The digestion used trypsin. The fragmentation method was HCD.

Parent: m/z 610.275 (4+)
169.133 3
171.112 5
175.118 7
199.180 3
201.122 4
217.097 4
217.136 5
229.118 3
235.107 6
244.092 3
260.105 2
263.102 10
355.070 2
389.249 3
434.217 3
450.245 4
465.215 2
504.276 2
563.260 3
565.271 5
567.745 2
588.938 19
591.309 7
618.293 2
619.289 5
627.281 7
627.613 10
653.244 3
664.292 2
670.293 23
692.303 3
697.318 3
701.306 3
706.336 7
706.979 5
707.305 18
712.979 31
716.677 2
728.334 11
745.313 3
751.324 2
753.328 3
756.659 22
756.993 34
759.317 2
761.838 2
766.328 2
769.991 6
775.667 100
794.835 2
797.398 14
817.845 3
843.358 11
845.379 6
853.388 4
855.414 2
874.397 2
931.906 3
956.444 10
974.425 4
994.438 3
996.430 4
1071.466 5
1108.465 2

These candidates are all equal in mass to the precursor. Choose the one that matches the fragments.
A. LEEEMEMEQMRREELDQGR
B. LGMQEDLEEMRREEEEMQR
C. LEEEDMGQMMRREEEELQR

B = LGMQEDLEEMRREEEEMQR.

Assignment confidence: confident, 99%
Interpreted peaks:
b2 171.11
y1 175.12
internal-DL-CO 201.12
internal-DL 229.12
internal-MQ 260.11
y3 434.22
y10^3+ 465.22
y4 563.26
y17^4+ 567.75
y13^3+ 588.94
y14^3+ 627.28
y14^3+ 13C 627.61
y15^3+ 670.29
y5 692.30
y10^2+ 697.32
y16^3+ 712.98
y11-NH3^2+ 753.33
y17^3+ 756.66
y17^3+ 13C 756.99
y11^2+ 761.84
y18^3+ 775.67
y12-NH3^2+ 817.85
y13-NH3^2+ 874.40
y14-NH3^2+ 931.91
y15-NH3^2+ 996.43